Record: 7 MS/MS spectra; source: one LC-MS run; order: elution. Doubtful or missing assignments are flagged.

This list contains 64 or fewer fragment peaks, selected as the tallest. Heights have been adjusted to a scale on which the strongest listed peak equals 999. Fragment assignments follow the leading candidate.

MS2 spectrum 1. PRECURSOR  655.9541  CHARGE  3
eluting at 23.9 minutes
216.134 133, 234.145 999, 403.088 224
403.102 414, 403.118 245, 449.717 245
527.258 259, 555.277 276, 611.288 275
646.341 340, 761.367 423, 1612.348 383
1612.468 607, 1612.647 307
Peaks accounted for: 234.145 is y2 +SK | 646.341 is y6 | 761.367 is y7 +D | 449.717 is y8^2 +H | 216.134 is y2-H2O | 555.277 is b5-H2O
Suggested sequence: ESLKDSSS(+79.97)PGHDSPLDSK
Reliability: 35%
Next best: ES(+79.97)LKDSSSPGHDSPLDSK (10%); ESLKDSS(+79.97)SPGHDSPLDSK (10%); ESLKDS(+79.97)SSPGHDSPLDSK (5%)

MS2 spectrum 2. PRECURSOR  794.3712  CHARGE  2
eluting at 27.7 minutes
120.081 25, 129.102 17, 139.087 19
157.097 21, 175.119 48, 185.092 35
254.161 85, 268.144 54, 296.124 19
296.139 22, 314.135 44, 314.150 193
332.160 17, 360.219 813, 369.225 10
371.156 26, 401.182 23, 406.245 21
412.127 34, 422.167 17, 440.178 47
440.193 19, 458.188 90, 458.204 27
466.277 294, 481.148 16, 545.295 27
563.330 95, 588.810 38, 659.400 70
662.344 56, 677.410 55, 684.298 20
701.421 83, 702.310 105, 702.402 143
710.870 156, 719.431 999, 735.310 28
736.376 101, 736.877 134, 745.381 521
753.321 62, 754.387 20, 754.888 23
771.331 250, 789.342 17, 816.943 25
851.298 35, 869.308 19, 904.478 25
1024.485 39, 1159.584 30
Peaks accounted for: 175.119 is y1 +R | 369.225 is y3 +PP | 466.277 is y4 +P | 719.431 is y6 +PR | 545.295 is y10^2 | 588.810 is y11^2 +S | 662.344 is y12^2 +F | 710.870 is y13^2 +P | 412.127 is b3 +S(+79.97)PF | 869.308 is b8 | 254.161 is y2-H2O | 702.402 is y6-NH3 | 1159.584 is y11-NH3 | 314.150 is b3-H3PO4 | 401.182 is b4-H3PO4 | 481.148 is b4-H2O | 458.204 is b5-H3PO4 | 771.331 is b8-H3PO4 | 851.298 is b8-H2O | 1024.485 is b10-H3PO4 | 745.381 is p-H3PO4^2 | 296.124 is PTD-H2O internal | 314.135 is PTD internal | 332.160 is PFS internal | 371.156 is GPTD internal | 120.081 is imm F
Suggested sequence: S(+79.97)PFSGPTDPRPPPR
Reliability: 99%
Modifications: phosphorylation on S1
Share of listed intensity explained: 61%
Cleavages seen: 8 of 13
Source protein: Transcription factor p65 (RELA, Q04206)
Organism: Homo sapiens

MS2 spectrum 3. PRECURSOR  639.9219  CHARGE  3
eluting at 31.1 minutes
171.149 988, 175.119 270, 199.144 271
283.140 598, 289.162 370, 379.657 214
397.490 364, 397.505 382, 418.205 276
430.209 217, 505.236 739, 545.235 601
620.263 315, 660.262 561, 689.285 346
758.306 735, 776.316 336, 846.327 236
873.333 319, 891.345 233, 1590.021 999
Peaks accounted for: 175.119 is y1 +R | 289.162 is y2 +N | 418.205 is y3 +E | 505.236 is y4 +S | 620.263 is y5 +D | 199.144 is b2 +VV | 689.285 is y6-H3PO4 | 776.316 is y7-H3PO4 | 891.345 is y8-H3PO4 | 171.149 is a2 | 283.140 is PGQ internal | 430.209 is PGQF internal | 545.235 is PGQFD internal | 660.262 is PGQFDD internal
Suggested sequence: VVPGQFDDADSS(+79.97)DSENR
Reliability: 80%
Next best: VVPGQFDDADS(+79.97)SDSENR (15%)
Source protein: Serine/threonine-protein kinase RIO1 (RIOK1, Q9BRS2)
Organism: Homo sapiens

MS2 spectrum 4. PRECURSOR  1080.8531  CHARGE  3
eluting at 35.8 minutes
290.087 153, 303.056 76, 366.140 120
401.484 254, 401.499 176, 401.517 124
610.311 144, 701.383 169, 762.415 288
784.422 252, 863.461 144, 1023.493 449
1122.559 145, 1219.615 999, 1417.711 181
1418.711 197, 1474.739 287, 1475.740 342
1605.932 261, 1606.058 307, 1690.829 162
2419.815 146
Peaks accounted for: 762.415 is y6 | 863.461 is y7 +T | 1023.493 is y8 +C(+57.02) | 1122.559 is y9 +V | 1219.615 is y10 +P | 610.311 is y10^2 | 1417.711 is y12 +PT | 1474.739 is y13 +G | 701.383 is b7 | 784.422 is b8-H3PO4 | 1418.711 is y12 iso1 | 1475.740 is y13 iso1
Suggested sequence: KVSGTLDT(+79.97)PEKTVDSQGPTPVC(+57.02)TPTFLER
Reliability: 70%
Next best: KVSGTLDTPEKTVDS(+79.97)QGPTPVC(+57.02)TPTFLER (10%); KVSGTLDTPEKT(+79.97)VDSQGPTPVC(+57.02)TPTFLER (5%)
Source protein: MKI67 FHA domain-interacting nucleolar phosphoprotein (NIFK, Q9BYG3)
Organism: Homo sapiens

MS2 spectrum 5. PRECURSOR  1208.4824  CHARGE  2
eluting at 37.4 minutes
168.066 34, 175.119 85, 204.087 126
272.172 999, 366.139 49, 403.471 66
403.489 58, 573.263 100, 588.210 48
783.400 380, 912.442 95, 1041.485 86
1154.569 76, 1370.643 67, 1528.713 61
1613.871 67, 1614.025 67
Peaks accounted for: 175.119 is y1 +R | 272.172 is y2 +P | 573.263 is y5 +GED | 783.400 is y7 +PL | 912.442 is y8 +E | 1041.485 is y9 +E | 1154.569 is y10 +L | 1370.643 is y12 +SE | 1528.713 is y14 +GT | 588.210 is b6-H3PO4
Suggested sequence: GSVS(+79.97)DC(+57.02)SDGTSELEEPLGEDPR
Reliability: 40%
Next best: GS(+79.97)VSDC(+57.02)SDGTSELEEPLGEDPR (35%); GSVSDC(+57.02)S(+79.97)DGTSELEEPLGEDPR (10%)
Source protein: ETS domain-containing transcription factor ERF (ERF, P50548)
Organism: Homo sapiens

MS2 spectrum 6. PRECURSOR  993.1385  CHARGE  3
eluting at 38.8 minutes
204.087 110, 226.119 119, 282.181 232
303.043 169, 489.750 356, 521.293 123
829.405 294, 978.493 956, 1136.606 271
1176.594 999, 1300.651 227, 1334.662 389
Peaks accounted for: -
Suggested sequence: not identified

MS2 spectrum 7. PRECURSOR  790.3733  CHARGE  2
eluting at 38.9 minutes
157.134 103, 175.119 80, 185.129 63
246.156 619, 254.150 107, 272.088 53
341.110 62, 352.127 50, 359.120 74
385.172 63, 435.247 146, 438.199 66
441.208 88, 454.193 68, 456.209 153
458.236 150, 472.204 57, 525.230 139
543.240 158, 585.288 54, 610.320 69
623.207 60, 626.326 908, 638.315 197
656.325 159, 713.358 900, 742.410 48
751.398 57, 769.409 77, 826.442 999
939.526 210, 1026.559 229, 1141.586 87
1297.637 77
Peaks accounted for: 175.119 is y1 +R | 246.156 is y2 +A | 458.236 is y4 +PD | 626.326 is y6 +PA | 713.358 is y7 +S | 826.442 is y8 +L | 939.526 is y9 +I | 1026.559 is y10 +S | 1141.586 is y11 +D | 185.129 is b2 +AL | 352.127 is b3 +S(+79.97) | 441.208 is y4-NH3 | 1297.637 is y13-H3PO4 | 254.150 is b3-H3PO4 | 456.209 is b5-H3PO4 | 543.240 is b6-H3PO4 | 623.207 is b6-H2O | 656.325 is b7-H3PO4 | 769.409 is b8-H3PO4 | 157.134 is a2
Suggested sequence: ALS(+79.97)SDSILSPAPDAR
Reliability: 90%
Next best: ALSS(+79.97)DSILSPAPDAR (5%)
Modifications: phosphorylation on S3
Share of listed intensity explained: 82%
Cleavages seen: 11 of 14
Source protein: Mitotic interactor and substrate of PLK1 (MISP, Q8IVT2)
Organism: Homo sapiens

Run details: Sample source (organism): Homo sapiens. Recorded for this sample: strain: U2OS; material: cells; genotype: stable HA-RelA expression; treatment: etoposide; dose: 50 µM; time: 60 min; medium: DMEM with 10% FBS; extract: anti-HA RelA immunoprecipitation, TiO2 phosphopeptide enrichment. Proteins were subjected to digestion with trypsin. Acquired on Q Exactive HF with HCD.